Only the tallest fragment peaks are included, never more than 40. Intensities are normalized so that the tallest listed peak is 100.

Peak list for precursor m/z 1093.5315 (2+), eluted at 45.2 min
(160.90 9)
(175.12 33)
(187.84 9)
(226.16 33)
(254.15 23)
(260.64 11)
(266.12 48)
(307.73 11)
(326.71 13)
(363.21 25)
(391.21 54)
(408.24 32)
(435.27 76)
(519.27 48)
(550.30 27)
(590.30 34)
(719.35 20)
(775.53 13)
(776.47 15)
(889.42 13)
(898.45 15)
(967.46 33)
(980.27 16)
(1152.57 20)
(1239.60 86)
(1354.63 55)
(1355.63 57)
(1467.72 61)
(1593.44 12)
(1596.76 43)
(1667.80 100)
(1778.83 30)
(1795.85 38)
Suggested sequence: [Delta:H(2)C(2)]-NIHQAEIDSSC[Carbamidomethyl]ELIDFLR
Confidence in the match: 90%
PTMs: an acetaldehyde adduct on the N-terminus and carbamidomethylation on C11
Theoretical neutral mass: 2185.0474 Da
Mass error: +0.5 ppm
Matched intensity: 84%
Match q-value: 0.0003
Organism: Flavobacterium johnsoniae
Residues the ladder does not order: N1-I2, S10-E12, F16-L17
What each peak is:
y1: 175.12
a2: 226.16
b2: 254.15
internal-HQ: 266.12
a3: 363.21
b3: 391.21
y3: 435.27
b4: 519.27
y4: 550.30
b5: 590.30
b6: 719.35
y6: 776.47
y15-H2O^2: 889.42
y9: 1152.57
y10: 1239.60
y11: 1354.63
y11 13C: 1355.63
y12: 1467.72
y13: 1596.76
y14: 1667.80
y15-NH3: 1778.83
y15: 1795.85

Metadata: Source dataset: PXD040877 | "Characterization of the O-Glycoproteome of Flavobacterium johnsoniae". The sample originates from Flavobacterium johnsoniae UW101. The sample: strain: UW101; extract: SDS-PAGE gel bands, trypsin digest. The protease here was trypsin. Tandem mass spectra were obtained on Orbitrap Fusion Lumos.